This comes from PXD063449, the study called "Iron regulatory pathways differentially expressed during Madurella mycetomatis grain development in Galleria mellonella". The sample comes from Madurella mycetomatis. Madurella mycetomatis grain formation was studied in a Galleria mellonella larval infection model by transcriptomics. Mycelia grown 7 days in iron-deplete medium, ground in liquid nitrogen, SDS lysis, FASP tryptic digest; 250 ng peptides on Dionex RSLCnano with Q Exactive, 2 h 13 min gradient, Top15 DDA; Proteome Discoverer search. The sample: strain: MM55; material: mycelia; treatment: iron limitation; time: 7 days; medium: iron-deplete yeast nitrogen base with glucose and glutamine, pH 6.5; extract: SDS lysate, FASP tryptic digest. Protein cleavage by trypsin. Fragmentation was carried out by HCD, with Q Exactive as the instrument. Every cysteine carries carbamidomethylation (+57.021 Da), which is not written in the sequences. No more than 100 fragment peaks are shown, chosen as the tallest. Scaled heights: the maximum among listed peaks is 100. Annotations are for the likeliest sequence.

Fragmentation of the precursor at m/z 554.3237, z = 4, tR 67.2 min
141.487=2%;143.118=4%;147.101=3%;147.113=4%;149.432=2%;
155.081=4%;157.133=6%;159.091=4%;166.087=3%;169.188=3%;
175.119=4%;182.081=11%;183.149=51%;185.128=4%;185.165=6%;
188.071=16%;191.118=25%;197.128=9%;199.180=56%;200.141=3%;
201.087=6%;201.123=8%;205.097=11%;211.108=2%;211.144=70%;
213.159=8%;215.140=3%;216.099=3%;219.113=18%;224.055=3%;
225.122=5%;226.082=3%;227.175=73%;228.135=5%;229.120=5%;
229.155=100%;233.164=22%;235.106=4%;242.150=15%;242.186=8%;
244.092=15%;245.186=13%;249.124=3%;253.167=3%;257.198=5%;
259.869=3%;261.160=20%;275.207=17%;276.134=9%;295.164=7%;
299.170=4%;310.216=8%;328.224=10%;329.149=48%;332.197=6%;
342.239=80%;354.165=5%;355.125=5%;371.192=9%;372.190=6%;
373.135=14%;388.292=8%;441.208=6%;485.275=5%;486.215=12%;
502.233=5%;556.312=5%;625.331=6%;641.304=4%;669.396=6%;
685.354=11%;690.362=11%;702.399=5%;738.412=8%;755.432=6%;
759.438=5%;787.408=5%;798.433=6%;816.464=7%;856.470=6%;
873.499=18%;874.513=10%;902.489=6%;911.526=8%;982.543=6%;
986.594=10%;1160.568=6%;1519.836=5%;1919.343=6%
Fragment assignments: 147.113 y(1), 275.207 y(2), 388.292 y(3), 873.499 y(7), 986.594 y(8), 219.113 b(2), 332.197 b(3), 816.464 b(7), 257.198 y(2)-H2O, 856.470 y(7)-NH3, 911.526 b(8)-H2O, 556.312 b(10)-H2O²⁺, 191.118 a(2)
Peptide call: FALIKENLAEVLNEEIIKK
Confidence in the match: 90%
Chemical formula: C102H172N24O30 | Monoisotopic mass: 2213.2671 Da | Mass error: -0.6 ppm | Intensity explained: 13% | Bond coverage: 8 of 18 | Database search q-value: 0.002 | From protein: Tyrosine--tRNA ligase (MMYC01_207742, A0A175VWQ8) | Species: Madurella mycetomatis